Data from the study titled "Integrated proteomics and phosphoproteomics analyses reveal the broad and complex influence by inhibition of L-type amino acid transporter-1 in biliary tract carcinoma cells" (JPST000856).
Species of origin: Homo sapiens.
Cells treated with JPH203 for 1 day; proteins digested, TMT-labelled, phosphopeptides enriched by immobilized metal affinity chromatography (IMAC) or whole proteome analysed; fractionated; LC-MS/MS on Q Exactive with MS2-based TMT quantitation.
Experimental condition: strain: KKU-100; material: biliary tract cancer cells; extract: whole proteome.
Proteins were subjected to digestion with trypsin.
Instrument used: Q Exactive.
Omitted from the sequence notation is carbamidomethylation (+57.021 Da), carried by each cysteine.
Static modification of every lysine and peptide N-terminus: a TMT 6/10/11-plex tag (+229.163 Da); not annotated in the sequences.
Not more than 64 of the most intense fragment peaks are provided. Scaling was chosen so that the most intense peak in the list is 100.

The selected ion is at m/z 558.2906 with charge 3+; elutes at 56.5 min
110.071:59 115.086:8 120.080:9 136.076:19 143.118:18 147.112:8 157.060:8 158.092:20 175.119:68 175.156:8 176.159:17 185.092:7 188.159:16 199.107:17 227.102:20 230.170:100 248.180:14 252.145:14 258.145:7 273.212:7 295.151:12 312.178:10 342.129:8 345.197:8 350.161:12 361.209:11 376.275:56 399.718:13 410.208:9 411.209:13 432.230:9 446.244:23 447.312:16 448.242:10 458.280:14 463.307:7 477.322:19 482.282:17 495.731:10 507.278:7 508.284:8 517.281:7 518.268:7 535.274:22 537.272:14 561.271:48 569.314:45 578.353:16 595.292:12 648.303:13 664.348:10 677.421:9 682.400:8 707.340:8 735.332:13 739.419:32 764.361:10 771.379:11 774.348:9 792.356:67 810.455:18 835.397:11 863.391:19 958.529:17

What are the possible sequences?
SEDSSGAAGLSGLHR
ID confidence: 0.90

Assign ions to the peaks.
imm. H (110.07); y1-NH3 (158.09); y1 (175.12); tag ion (230.17); int(GLS) (258.15); y2-NH3 (295.15); y2 (312.18); y7-H2O++ (361.21); b2 (446.24); y4 (482.28); b3 (561.27); y5 (569.31); b4 (648.30); y6 (682.40); a5 (707.34); b5 (735.33); y7 (739.42); a6 (764.36); b6-H2O (774.35); b6 (792.36); y8 (810.46); a7 (835.40); b7 (863.39)